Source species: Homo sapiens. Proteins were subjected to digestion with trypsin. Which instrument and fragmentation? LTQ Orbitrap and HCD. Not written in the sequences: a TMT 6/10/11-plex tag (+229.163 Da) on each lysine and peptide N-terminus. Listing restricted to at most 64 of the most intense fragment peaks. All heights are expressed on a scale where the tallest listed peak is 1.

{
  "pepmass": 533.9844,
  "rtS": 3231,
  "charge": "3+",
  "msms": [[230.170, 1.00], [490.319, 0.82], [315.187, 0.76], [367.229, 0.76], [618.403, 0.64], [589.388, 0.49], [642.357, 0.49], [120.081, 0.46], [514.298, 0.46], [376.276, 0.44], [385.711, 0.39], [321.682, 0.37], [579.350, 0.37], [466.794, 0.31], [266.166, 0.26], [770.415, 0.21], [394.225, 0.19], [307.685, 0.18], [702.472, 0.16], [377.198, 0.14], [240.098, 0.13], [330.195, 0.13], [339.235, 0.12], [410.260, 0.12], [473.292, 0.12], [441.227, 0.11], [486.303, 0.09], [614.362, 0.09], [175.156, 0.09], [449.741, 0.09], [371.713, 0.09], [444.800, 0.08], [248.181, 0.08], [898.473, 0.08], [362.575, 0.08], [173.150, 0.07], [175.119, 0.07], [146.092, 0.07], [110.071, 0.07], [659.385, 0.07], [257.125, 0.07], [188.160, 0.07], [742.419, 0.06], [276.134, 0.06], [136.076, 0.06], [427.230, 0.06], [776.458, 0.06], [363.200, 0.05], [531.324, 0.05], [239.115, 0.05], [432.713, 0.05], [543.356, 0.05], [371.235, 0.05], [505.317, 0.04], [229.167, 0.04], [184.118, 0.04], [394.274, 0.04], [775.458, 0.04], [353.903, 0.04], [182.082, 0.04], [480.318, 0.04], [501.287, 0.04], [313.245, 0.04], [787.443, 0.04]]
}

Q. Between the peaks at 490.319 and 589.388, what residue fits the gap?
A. Observed difference: 99.069. Matching residue: valine (V). Residue mass: 99.068.

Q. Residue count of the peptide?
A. A total of 9 residues.

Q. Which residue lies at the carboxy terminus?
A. That is lysine (K).

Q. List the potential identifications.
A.
  HFQQQLVNK [secure, 99%]

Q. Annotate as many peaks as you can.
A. 110.071 -> immonium H | 120.081 -> immonium F | 184.118 -> b1^2+ | 230.170 -> whole tag | 257.125 -> int QQ | 276.134 -> int FQ | 321.682 -> b3^2+ | 339.235 -> a1 | 367.229 -> b1 | 376.276 -> y1 | 377.198 -> b4-NH3^2+ | 385.711 -> b4^2+ | 441.227 -> b5-NH3^2+ | 449.741 -> b5^2+ | 473.292 -> y2-NH3 | 486.303 -> a2 | 490.319 -> y2 | 514.298 -> b2 | 589.388 -> y3 | 614.362 -> a3 | 642.357 -> b3 | 702.472 -> y4 | 742.419 -> a4 | 770.415 -> b4 | 898.473 -> b5

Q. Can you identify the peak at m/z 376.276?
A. m/z 376.276 = y1; the last residue (K), charge 1+.

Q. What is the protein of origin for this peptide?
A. FAST kinase domain-containing protein 1, mitochondrial (FASTKD1, Q53R41), residues 207 to 215.